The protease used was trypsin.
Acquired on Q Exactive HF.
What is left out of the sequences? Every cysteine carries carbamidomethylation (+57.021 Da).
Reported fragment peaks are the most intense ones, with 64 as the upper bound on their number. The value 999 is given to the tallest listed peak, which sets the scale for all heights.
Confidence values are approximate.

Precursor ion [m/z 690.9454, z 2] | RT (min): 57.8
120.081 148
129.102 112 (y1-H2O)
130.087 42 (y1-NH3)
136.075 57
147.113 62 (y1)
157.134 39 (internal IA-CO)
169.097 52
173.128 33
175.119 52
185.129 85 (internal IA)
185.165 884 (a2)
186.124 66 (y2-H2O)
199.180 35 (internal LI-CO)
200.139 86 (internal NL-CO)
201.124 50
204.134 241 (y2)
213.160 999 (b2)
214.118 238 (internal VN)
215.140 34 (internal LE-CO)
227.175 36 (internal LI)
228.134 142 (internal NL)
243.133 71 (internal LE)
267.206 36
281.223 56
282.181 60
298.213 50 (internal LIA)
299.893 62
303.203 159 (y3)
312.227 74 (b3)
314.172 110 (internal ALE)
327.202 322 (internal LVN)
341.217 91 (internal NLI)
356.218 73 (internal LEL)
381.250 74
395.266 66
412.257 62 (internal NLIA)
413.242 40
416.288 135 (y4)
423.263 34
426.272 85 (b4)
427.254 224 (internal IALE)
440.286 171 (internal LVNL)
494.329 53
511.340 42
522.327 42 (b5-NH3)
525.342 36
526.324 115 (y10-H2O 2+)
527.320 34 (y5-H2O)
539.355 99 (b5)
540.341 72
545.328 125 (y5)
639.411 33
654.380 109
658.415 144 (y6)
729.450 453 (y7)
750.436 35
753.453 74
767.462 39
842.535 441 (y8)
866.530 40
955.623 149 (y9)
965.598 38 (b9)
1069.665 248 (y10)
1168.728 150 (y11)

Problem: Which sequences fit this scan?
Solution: VLVNLIALELVGK [very strong, 99%]